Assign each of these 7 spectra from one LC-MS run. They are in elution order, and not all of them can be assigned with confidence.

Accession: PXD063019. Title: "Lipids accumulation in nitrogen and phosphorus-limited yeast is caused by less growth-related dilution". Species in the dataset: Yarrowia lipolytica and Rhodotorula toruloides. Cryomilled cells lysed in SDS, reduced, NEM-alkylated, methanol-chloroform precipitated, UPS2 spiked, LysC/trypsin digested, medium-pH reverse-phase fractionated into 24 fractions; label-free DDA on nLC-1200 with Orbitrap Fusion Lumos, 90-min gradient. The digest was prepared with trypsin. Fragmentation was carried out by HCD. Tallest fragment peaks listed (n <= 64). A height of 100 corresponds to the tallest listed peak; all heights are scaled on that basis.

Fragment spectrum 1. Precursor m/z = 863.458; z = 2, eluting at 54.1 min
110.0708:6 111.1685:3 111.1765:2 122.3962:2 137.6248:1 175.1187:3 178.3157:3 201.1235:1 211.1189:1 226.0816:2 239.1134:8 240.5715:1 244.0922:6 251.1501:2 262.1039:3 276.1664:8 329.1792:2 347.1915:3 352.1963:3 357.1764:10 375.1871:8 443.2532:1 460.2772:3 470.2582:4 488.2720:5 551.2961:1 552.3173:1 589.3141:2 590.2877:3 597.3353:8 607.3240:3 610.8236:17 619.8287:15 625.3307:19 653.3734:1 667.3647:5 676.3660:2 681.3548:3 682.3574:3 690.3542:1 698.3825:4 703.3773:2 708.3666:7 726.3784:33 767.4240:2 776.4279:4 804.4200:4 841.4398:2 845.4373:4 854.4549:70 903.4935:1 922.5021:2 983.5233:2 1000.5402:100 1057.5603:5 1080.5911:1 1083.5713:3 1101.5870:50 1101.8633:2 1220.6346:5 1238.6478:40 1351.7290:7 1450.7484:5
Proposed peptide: SSSLLHTPVTLANETR (99%)
Formula: C73H124N22O26
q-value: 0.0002
Labelled peaks:
110.0708 6 immonium H
111.1685 3 n/a
111.1765 2 n/a
122.3962 2 n/a
137.6248 1 n/a
175.1187 3 y1
178.3157 3 n/a
201.1235 1 int. SL
211.1189 1 int. HT-CO
226.0816 2 n/a
239.1134 8 int. HT
240.5715 1 n/a
244.0922 6 b3-H2O
251.1501 2 int. LH
262.1039 3 b3
276.1664 8 y2
329.1792 2 n/a
347.1915 3 a4
352.1963 3 int. LHT
357.1764 10 b4-H2O
375.1871 8 b4
443.2532 1 n/a
460.2772 3 a5
470.2582 4 b5-H2O
488.2720 5 b5
551.2961 1 y10++
552.3173 1 n/a
589.3141 2 n/a
590.2877 3 y5
597.3353 8 a6
607.3240 3 b6-H2O
610.8236 17 y11-H2O++
619.8287 15 y11++
625.3307 19 b6
653.3734 1 n/a
667.3647 5 y12-H2O++
676.3660 2 y12++
681.3548 3 n/a
682.3574 3 n/a
690.3542 1 n/a
698.3825 4 a7
703.3773 2 y6
708.3666 7 b7-H2O
726.3784 33 b7
767.4240 2 y14-H2O++
776.4279 4 y14++
804.4200 4 y7
841.4398 2 n/a
845.4373 4 n/a
854.4549 70 prec-H2O++
903.4935 1 y8
922.5021 2 b9
983.5233 2 y9-NH3
1000.5402 100 y9
1057.5603 5 n/a
1080.5911 1 n/a
1083.5713 3 y10-H2O
1101.5870 50 y10
1101.8633 2 n/a
1220.6346 5 y11-H2O
1238.6478 40 y11
1351.7290 7 y12
1450.7484 5 b14

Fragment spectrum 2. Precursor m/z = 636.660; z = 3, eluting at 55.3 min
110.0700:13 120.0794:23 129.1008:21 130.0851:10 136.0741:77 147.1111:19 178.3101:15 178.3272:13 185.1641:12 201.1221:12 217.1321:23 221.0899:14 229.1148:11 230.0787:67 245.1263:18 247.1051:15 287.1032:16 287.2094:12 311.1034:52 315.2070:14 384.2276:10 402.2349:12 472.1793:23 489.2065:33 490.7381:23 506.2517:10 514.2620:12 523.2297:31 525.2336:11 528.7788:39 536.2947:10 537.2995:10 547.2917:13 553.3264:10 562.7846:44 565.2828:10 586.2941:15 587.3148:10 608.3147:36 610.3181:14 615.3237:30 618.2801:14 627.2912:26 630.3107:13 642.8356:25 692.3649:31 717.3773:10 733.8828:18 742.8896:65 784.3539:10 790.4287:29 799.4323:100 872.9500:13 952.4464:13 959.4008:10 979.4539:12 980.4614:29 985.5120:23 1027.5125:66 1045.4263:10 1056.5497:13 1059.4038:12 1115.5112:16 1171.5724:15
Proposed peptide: YM[+15.9949]ITVIDAP[+15.9949]GHRDFIK (50%); or YM[+15.9949]ITVIDAPGH[+15.9949]RDFIK (20%)
Labelled peaks (best match):
110.0700 13 immonium H
120.0794 23 immonium F
129.1008 21 y1-H2O
130.0851 10 y1-NH3
136.0741 77 immonium Y
147.1111 19 y1
178.3101 15 n/a
178.3272 13 n/a
185.1641 12 n/a
201.1221 12 int. TV
217.1321 23 n/a
221.0899 14 n/a
229.1148 11 int. ID
230.0787 67 n/a
245.1263 18 n/a
247.1051 15 b2-CH4SO
287.1032 16 n/a
287.2094 12 n/a
311.1034 52 b2
315.2070 14 n/a
384.2276 10 n/a
402.2349 12 n/a
472.1793 23 n/a
489.2065 33 n/a
490.7381 23 n/a
506.2517 10 n/a
514.2620 12 n/a
523.2297 31 n/a
525.2336 11 b4
528.7788 39 y9++
536.2947 10 n/a
537.2995 10 n/a
547.2917 13 n/a
553.3264 10 n/a
562.7846 44 n/a
565.2828 10 n/a
586.2941 15 y10++
587.3148 10 n/a
608.3147 36 n/a
610.3181 14 n/a
615.3237 30 prec-CH4SO+++
618.2801 14 n/a
627.2912 26 n/a
630.3107 13 n/a
642.8356 25 y11++
692.3649 31 y12++
717.3773 10 n/a
733.8828 18 y13-H2O++
742.8896 65 y13++
784.3539 10 n/a
790.4287 29 y14-H2O++
799.4323 100 y14++
872.9500 13 y15++
952.4464 13 n/a
959.4008 10 n/a
979.4539 12 n/a
980.4614 29 n/a
985.5120 23 y8
1027.5125 66 n/a
1045.4263 10 n/a
1056.5497 13 y9
1059.4038 12 n/a
1115.5112 16 n/a
1171.5724 15 y10

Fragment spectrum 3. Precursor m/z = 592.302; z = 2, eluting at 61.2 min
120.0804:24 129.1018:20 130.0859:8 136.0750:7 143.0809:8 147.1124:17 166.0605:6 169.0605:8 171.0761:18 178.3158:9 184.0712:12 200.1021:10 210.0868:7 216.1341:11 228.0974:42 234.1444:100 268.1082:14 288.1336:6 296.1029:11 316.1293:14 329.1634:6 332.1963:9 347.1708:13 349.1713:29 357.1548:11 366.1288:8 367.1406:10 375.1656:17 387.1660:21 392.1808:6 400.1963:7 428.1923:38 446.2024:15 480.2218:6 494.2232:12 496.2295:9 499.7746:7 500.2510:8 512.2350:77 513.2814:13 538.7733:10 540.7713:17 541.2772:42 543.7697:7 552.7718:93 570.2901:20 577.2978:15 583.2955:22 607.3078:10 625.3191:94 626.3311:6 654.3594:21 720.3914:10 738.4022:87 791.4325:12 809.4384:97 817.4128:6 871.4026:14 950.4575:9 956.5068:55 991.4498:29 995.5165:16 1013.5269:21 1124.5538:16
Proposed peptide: ST[-18.0106]GFALIYDSK (55%); or S[-18.0106]TGFALIYDSK (35%)
Labelled peaks (best match):
120.0804 24 immonium F
129.1018 20 y1-H2O
130.0859 8 y1-NH3
136.0750 7 immonium Y
143.0809 8 a2
147.1124 17 y1
166.0605 6 n/a
169.0605 8 n/a
171.0761 18 b2
178.3158 9 n/a
184.0712 12 n/a
200.1021 10 a3
210.0868 7 b3-H2O
216.1341 11 y2-H2O
228.0974 42 b3
234.1444 100 y2
268.1082 14 n/a
288.1336 6 int. T[-18.0106]GF
296.1029 11 n/a
316.1293 14 n/a
329.1634 6 n/a
332.1963 9 int. FAL
347.1708 13 a4
349.1713 29 y3
357.1548 11 b4-H2O
366.1288 8 int. YDS
367.1406 10 n/a
375.1656 17 b4
387.1660 21 n/a
392.1808 6 int. IYD
400.1963 7 n/a
428.1923 38 b5-H2O
446.2024 15 b5
480.2218 6 n/a
494.2232 12 y4-H2O
496.2295 9 n/a
499.7746 7 n/a
500.2510 8 n/a
512.2350 77 y4
513.2814 13 n/a
538.7733 10 n/a
540.7713 17 n/a
541.2772 42 b6-H2O
543.7697 7 n/a
552.7718 93 n/a
570.2901 20 n/a
577.2978 15 n/a
583.2955 22 prec-H2O++
607.3078 10 y5-H2O
625.3191 94 y5
626.3311 6 n/a
654.3594 21 b7-H2O
720.3914 10 y6-H2O
738.4022 87 y6
791.4325 12 y7-H2O
809.4384 97 y7
817.4128 6 n/a
871.4026 14 n/a
950.4575 9 b9
956.5068 55 y8
991.4498 29 n/a
995.5165 16 y9-H2O
1013.5269 21 y9
1124.5538 16 n/a

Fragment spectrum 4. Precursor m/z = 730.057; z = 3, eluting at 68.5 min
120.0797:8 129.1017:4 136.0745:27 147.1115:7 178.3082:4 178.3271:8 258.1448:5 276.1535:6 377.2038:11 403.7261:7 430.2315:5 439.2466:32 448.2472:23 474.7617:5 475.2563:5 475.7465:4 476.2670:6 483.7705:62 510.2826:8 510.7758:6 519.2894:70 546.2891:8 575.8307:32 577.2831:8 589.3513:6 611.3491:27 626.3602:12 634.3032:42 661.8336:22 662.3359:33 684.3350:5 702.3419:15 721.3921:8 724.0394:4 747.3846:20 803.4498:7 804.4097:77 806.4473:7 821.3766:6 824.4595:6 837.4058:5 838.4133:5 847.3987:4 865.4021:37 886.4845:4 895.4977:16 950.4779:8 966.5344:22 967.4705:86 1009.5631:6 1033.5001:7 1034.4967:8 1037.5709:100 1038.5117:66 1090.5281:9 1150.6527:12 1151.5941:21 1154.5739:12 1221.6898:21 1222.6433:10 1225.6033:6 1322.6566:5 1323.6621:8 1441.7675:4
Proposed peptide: RIINEPTAAAIAYGLGEATEK (99%)
Formula: C96H158N26O32
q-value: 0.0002
Labelled peaks:
120.0797 8 n/a
129.1017 4 y1-H2O
136.0745 27 immonium Y
147.1115 7 y1
178.3082 4 n/a
178.3271 8 n/a
258.1448 5 y2-H2O
276.1535 6 y2
377.2038 11 y3
403.7261 7 b7-H2O++
430.2315 5 y4-H2O
439.2466 32 b8-H2O++
448.2472 23 n/a
474.7617 5 b9-H2O++
475.2563 5 b9-NH3++
475.7465 4 n/a
476.2670 6 n/a
483.7705 62 b9++
510.2826 8 b10-H2O++
510.7758 6 b10-NH3++
519.2894 70 b10++
546.2891 8 n/a
575.8307 32 b11++
577.2831 8 y5
589.3513 6 n/a
611.3491 27 b12++
626.3602 12 b5
634.3032 42 y6
661.8336 22 n/a
662.3359 33 n/a
684.3350 5 n/a
702.3419 15 n/a
721.3921 8 b14++
724.0394 4 n/a
747.3846 20 y7
803.4498 7 n/a
804.4097 77 y8
806.4473 7 b16++
821.3766 6 n/a
824.4595 6 b7
837.4058 5 n/a
838.4133 5 n/a
847.3987 4 n/a
865.4021 37 n/a
886.4845 4 n/a
895.4977 16 b8
950.4779 8 n/a
966.5344 22 b9
967.4705 86 y9
1009.5631 6 n/a
1033.5001 7 n/a
1034.4967 8 n/a
1037.5709 100 b10
1038.5117 66 y10
1090.5281 9 n/a
1150.6527 12 b11
1151.5941 21 y11
1154.5739 12 n/a
1221.6898 21 b12
1222.6433 10 y12
1225.6033 6 n/a
1322.6566 5 n/a
1323.6621 8 n/a
1441.7675 4 b14

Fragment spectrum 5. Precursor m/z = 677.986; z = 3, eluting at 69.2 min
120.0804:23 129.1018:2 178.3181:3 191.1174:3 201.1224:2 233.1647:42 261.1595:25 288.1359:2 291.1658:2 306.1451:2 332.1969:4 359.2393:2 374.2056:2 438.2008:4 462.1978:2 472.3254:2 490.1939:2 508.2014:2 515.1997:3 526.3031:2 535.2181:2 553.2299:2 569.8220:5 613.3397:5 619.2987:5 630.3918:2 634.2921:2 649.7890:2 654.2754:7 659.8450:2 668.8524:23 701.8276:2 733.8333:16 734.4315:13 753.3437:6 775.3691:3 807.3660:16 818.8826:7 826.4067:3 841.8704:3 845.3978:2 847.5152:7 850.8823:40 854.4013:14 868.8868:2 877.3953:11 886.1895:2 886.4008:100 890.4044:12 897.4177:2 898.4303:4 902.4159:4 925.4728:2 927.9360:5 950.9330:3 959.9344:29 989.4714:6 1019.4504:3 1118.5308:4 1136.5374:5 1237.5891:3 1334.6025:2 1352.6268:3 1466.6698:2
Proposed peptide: IFASFNDTFVHVTDM[+15.9949]SGK (99%)
Formula: C91H134N22O29S
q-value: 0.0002
Labelled peaks:
120.0804 23 immonium F
129.1018 2 y1-H2O
178.3181 3 n/a
191.1174 3 n/a
201.1224 2 int. VT
233.1647 42 a2
261.1595 25 b2
288.1359 2 int. FAS-H2O
291.1658 2 y3
306.1451 2 int. FAS
332.1969 4 b3
359.2393 2 n/a
374.2056 2 y4-CH4SO
438.2008 4 y4
462.1978 2 n/a
472.3254 2 n/a
490.1939 2 n/a
508.2014 2 n/a
515.1997 3 n/a
526.3031 2 n/a
535.2181 2 y5-H2O
553.2299 2 y5
569.8220 5 n/a
613.3397 5 n/a
619.2987 5 y11++
630.3918 2 n/a
634.2921 2 n/a
649.7890 2 n/a
654.2754 7 y6
659.8450 2 n/a
668.8524 23 n/a
701.8276 2 n/a
733.8333 16 y13++
734.4315 13 n/a
753.3437 6 y7
775.3691 3 y14-CH4SO++
807.3660 16 y14++
818.8826 7 y15-CH4SO++
826.4067 3 y8-CH4SO
841.8704 3 y15-H2O++
845.3978 2 n/a
847.5152 7 n/a
850.8823 40 y15++
854.4013 14 y16-CH4SO++
868.8868 2 n/a
877.3953 11 y16-H2O++
886.1895 2 n/a
886.4008 100 y16++
890.4044 12 y8
897.4177 2 n/a
898.4303 4 n/a
902.4159 4 n/a
925.4728 2 y9-CH4SO
927.9360 5 y17-CH4SO++
950.9330 3 y17-H2O++
959.9344 29 y17++
989.4714 6 y9
1019.4504 3 n/a
1118.5308 4 y10-H2O
1136.5374 5 y10
1237.5891 3 y11
1334.6025 2 y12-H2O
1352.6268 3 n/a
1466.6698 2 y13

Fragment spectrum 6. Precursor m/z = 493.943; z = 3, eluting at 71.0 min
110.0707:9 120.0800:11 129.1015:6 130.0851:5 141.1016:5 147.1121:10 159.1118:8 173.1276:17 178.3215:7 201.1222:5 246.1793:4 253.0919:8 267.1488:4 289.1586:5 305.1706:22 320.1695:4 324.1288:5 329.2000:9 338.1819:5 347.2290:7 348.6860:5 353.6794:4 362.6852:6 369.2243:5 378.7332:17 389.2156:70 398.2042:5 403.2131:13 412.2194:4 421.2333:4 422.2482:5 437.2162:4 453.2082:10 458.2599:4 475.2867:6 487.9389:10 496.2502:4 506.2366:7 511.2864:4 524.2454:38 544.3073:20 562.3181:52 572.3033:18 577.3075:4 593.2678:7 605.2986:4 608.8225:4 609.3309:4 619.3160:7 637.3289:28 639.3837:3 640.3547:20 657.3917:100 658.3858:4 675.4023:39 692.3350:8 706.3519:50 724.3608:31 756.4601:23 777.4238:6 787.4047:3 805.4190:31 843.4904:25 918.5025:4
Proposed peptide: SLHDALSVLS[-18.0106]QTVK (30%)
Labelled peaks:
110.0707 9 immonium H
120.0800 11 n/a
129.1015 6 y1-H2O
130.0851 5 y1-NH3
141.1016 5 n/a
147.1121 10 y1
159.1118 8 n/a
173.1276 17 a2
178.3215 7 n/a
201.1222 5 b2
246.1793 4 y2
253.0919 8 int. HD
267.1488 4 n/a
289.1586 5 n/a
305.1706 22 n/a
320.1695 4 b3-H2O
324.1288 5 int. HDA
329.2000 9 y6++
338.1819 5 b3
347.2290 7 y3
348.6860 5 n/a
353.6794 4 b7-H2O++
362.6852 6 b7++
369.2243 5 n/a
378.7332 17 y7++
389.2156 70 n/a
398.2042 5 int. S[-18.0106]QTV
403.2131 13 b8-H2O++
412.2194 4 b8++
421.2333 4 n/a
422.2482 5 y8++
437.2162 4 int. LHDA
453.2082 10 b4
458.2599 4 y4-NH3
475.2867 6 y4
487.9389 10 prec-H2O+++
496.2502 4 a5
506.2366 7 b5-H2O
511.2864 4 n/a
524.2454 38 b5
544.3073 20 y5
562.3181 52 n/a
572.3033 18 n/a
577.3075 4 n/a
593.2678 7 n/a
605.2986 4 n/a
608.8225 4 b12-H2O++
609.3309 4 a6
619.3160 7 b6-H2O
637.3289 28 b6
639.3837 3 y6-H2O
640.3547 20 y12++
657.3917 100 y6
658.3858 4 n/a
675.4023 39 n/a
692.3350 8 n/a
706.3519 50 b7-H2O
724.3608 31 b7
756.4601 23 y7
777.4238 6 n/a
787.4047 3 n/a
805.4190 31 b8-H2O
843.4904 25 y8
918.5025 4 b9-H2O

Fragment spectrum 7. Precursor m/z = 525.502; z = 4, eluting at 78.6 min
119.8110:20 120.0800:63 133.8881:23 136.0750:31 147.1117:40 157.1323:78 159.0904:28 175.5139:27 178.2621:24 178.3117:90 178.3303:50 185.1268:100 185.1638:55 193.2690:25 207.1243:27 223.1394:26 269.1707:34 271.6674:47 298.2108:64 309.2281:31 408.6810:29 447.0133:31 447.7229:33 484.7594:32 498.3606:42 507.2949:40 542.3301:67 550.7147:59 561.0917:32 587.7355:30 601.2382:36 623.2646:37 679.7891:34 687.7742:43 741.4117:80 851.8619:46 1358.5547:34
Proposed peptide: LALVTGGEIASTFEDPQAVK + an iron(III) ion in place of three protons (+52.911 Da) (site open) (40%)
Labelled peaks:
119.8110 20 n/a
120.0800 63 immonium F
133.8881 23 n/a
136.0750 31 n/a
147.1117 40 y1
157.1323 78 a2
159.0904 28 n/a
175.5139 27 n/a
178.2621 24 n/a
178.3117 90 n/a
178.3303 50 n/a
185.1268 100 b2
185.1638 55 n/a
193.2690 25 n/a
207.1243 27 n/a
223.1394 26 y4++
269.1707 34 n/a
271.6674 47 y5++
298.2108 64 b3
309.2281 31 n/a
408.6810 29 n/a
447.0133 31 n/a
447.7229 33 n/a
484.7594 32 n/a
498.3606 42 n/a
507.2949 40 n/a
542.3301 67 y5
550.7147 59 n/a
561.0917 32 n/a
587.7355 30 y10++
601.2382 36 n/a
623.2646 37 n/a
679.7891 34 y12++
687.7742 43 n/a
741.4117 80 b8
851.8619 46 y16++
1358.5547 34 y12